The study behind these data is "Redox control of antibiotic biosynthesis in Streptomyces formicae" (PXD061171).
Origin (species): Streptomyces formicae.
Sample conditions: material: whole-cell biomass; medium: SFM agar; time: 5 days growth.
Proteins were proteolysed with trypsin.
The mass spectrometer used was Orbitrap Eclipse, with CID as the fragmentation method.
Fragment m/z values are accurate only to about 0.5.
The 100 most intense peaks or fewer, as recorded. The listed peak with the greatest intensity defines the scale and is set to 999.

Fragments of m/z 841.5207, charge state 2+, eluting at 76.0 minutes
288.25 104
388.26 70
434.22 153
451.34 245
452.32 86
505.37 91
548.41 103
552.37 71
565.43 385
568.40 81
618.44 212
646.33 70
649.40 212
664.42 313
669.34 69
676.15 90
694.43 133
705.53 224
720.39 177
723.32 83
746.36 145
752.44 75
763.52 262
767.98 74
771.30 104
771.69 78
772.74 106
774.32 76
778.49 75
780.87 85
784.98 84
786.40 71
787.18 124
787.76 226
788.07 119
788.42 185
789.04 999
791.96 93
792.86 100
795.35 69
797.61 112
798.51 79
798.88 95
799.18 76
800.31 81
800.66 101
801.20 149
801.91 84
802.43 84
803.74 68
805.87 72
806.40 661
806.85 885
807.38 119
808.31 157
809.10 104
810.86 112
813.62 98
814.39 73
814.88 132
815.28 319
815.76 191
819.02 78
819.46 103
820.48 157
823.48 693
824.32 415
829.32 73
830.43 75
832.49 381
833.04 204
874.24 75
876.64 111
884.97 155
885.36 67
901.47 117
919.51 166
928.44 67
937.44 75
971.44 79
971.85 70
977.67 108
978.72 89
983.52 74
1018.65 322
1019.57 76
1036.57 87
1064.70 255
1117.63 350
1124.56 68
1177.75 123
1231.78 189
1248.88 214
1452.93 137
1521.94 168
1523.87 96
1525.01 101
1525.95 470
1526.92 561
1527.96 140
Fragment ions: 434.22 -> b1; 451.34 -> y1; 452.32 -> y1+i; 505.37 -> b2; 548.41 -> y2-NH3; 565.43 -> y2; 618.44 -> b3; 664.42 -> y3; 705.53 -> b4; 763.52 -> y4; 778.49 -> a5; 788.42 -> b5-H2O; 806.40 -> b5; 832.49 -> prec-H2O(2+); 876.64 -> y5; 919.51 -> b6; 977.67 -> y6; 1018.65 -> b7; 1019.57 -> b7+i; 1064.70 -> y7; 1117.63 -> b8; 1177.75 -> y8; 1231.78 -> b9; 1248.88 -> y9
Peptide: [+304.2071]-EALSTLVVNK[+304.2071] - 99%
PTMs: a TMTpro tag on the N-terminus and a TMTpro tag on K10
Share of listed intensity explained: 32%
Observed mass: 1681.027 Da
Specificity: one end was not made by the enzyme